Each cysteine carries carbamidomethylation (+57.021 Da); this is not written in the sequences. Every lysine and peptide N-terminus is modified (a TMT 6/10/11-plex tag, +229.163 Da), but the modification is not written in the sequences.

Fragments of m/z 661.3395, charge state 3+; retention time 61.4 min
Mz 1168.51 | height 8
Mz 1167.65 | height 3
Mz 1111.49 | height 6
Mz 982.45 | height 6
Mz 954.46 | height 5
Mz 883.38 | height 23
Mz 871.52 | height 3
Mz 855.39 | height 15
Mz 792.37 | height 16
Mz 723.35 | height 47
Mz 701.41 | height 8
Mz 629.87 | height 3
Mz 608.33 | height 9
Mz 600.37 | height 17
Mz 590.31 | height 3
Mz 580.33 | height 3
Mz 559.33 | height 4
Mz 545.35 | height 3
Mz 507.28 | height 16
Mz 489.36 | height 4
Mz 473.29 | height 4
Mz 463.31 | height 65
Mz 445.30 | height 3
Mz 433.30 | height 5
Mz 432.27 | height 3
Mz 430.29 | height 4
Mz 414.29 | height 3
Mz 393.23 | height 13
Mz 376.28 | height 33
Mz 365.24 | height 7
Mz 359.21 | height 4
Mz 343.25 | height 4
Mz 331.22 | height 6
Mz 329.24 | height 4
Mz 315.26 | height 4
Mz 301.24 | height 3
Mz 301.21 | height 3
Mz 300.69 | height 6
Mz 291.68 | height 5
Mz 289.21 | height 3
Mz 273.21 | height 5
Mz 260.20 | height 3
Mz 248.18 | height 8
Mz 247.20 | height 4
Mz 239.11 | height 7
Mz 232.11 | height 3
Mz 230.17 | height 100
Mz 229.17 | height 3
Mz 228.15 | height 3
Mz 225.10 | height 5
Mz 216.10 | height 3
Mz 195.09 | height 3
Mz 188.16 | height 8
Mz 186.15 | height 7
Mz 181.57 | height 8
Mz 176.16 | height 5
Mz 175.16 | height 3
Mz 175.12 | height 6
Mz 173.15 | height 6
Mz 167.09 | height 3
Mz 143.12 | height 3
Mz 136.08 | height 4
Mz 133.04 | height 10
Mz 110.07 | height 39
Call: YNTDCVQ(deam)GLTHSK, 99%
PTMs: deamidation on Q7; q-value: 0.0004; Protein's organism: Mus musculus; Neutral mass: 1980.997 Da
Peak assignments: 376.28 = y1 +K, 463.31 = y2 +S, 600.37 = y3 +H, 300.69 = y3++, 701.41 = y4 +T, 871.52 = y6 +GL, 393.23 = b1 +Y, 507.28 = b2 +N, 608.33 = b3 +T, 723.35 = b4 +D, 883.38 = b5 +C, 982.45 = b6 +V, 1111.49 = b7 +Q(deam), 1168.51 = b8 +G, 445.30 = y2-H2O, 291.68 = y3-H2O++, 590.31 = b3-H2O, 365.24 = a1, 580.33 = a3, 855.39 = a5, 954.46 = a6, 216.10 = int(NT), 225.10 = int(HS), 239.11 = int(TH), 110.07 = imm(H), 133.04 = imm(C(cam)), 136.08 = imm(Y), 230.17 = intact tag

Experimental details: The sample was prepared from Mus musculus. Protein digestion was performed with trypsin. Setup: Orbitrap Eclipse, HCD.